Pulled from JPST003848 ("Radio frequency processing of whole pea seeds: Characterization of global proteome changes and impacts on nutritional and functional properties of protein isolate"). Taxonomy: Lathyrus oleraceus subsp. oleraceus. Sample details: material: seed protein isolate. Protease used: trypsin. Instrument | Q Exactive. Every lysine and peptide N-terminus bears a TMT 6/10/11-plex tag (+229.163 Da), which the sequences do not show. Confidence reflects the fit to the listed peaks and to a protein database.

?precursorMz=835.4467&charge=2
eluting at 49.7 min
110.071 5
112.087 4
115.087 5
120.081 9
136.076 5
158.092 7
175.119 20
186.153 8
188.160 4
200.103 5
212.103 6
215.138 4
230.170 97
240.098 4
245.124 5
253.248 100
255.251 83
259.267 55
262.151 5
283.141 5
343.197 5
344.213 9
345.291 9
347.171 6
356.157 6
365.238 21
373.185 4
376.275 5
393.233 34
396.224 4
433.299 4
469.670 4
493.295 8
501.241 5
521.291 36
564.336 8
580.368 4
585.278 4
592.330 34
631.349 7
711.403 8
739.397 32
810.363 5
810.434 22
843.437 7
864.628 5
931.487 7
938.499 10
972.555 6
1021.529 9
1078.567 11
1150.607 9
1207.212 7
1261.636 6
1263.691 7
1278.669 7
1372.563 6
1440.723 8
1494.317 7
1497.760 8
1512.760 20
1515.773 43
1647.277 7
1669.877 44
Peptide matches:
  YQAFAQTLQQSR	0.99
Chemical formula: C71[13C]4H117N20[15N]O22
Calculated monoisotopic mass: 1668.8787 Da
Intensity explained: 49%
Bonds covered: 9 of 11
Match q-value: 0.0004
Identified fragments:
- immonium R-NH3, 112.087
- immonium F, 120.081
- immonium Y, 136.076
- y1-NH3, 158.092
- y1, 175.119
- intact tag, 230.170
- y2-NH3, 245.124
- y2, 262.151
- int. QTL, 343.197
- int. QAF, 347.171
- a1, 365.238
- y3-NH3, 373.185
- b1, 393.233
- a2, 493.295
- y4-NH3, 501.241
- b2, 521.291
- a3, 564.336
- b3, 592.330
- y5, 631.349
- a4, 711.403
- b4, 739.397
- b5, 810.434
- y7-NH3, 843.437
- y8, 931.487
- b6, 938.499
- b7-H2O, 1021.529
- y9, 1078.567
- precursor, 1669.877